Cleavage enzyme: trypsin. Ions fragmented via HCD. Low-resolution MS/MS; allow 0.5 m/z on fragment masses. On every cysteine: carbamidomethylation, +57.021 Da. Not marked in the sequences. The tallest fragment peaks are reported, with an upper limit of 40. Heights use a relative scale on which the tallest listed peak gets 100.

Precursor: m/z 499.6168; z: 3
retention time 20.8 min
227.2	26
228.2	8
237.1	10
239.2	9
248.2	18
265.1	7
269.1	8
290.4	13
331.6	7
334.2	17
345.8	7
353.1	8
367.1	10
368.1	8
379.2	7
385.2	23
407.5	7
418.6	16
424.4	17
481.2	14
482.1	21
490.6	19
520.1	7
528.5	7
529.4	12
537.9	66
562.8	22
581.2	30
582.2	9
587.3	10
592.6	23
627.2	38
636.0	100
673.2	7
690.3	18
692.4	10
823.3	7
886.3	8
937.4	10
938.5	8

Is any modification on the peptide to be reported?
No, there is none to report.

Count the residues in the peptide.
It has 13 residues.

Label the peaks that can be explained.
| m/z | ion |
|---|---|
| 248.2 | y_2 +TK |
| 385.2 | y_3 +H |
| 581.2 | y_5 +PV |
| 237.1 | y_6+++ +Q |
| 937.4 | y_8 +NN |
| 537.9 | y_9++ +H |
| 587.3 | y_10++ +V |
| 636.0 | y_11++ +P |
| 424.4 | y_11+++ |
| 227.2 | b_2 +LI |
| 692.4 | y_12++ or y_6-NH3 |
| 582.2 | y_5 iso1 |
| 938.5 | y_8 iso1 |

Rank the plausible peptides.
LIPVHNNQPVHTK (near certain, 99%)

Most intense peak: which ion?
The peak at m/z 636.0 comes from y_11++, that is, the last 11 residues (PVHNNQPVHTK), charge 2+.